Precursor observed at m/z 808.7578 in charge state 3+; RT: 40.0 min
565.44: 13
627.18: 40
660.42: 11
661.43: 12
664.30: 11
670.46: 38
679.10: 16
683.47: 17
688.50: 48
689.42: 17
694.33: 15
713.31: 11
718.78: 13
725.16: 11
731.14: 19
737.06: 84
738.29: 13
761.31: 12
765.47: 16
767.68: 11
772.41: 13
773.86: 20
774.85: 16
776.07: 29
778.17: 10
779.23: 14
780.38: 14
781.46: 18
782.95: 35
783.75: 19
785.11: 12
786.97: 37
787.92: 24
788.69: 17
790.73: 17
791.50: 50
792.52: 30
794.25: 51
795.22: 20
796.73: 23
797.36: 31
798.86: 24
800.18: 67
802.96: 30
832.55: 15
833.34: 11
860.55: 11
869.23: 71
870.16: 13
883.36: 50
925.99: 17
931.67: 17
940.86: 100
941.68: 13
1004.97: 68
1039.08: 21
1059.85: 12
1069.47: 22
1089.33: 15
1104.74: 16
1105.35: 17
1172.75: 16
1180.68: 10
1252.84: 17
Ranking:
* SEAEKDTVQALPVRPDLPETTK	firm, 99%
Modifications: none
Chemical formula: C104H174N28O38
Calculated mass: 2423.2544 Da
Share of listed intensity explained: 44%
Cleavages seen: 11 of 21
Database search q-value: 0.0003
From protein: Formin-2 (Fmn2, Q9JL04)
Species: Mus musculus
Neutral mass: 2423.252 Da
Order not shown by the fragments: S1-E2, Q9-A10, P12-D16, L17-T20, T21-K22
Fragment ions: 940.86 = y17++ | 737.06 = y20+++ | 869.23 = b16++ | 1004.97 = y18++ | 883.36 = y16++ | 688.50 = y6+ | 627.18 = y11++ | 670.46 = y18+++ or y6-H2O+ | 782.95 = y14++ | 802.96 = precursor-H2O+++ | 1069.47 = y19++ | 683.47 = y12++ | 689.42 = y6+ M+1 | 1104.74 = y20++ | 1089.33 = b20++ | 832.55 = y15++ | 761.31 = b7+ | 660.42 = b6+

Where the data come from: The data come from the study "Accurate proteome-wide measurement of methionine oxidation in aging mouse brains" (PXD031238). Sample from Mus musculus. Recorded for this sample: strain: C57BL/6; material: brain cortex. The enzyme used for digestion was trypsin. Fragment spectra were generated by CID and measured on Orbitrap Fusion Lumos. Fragment m/z values are accurate only to about 0.5.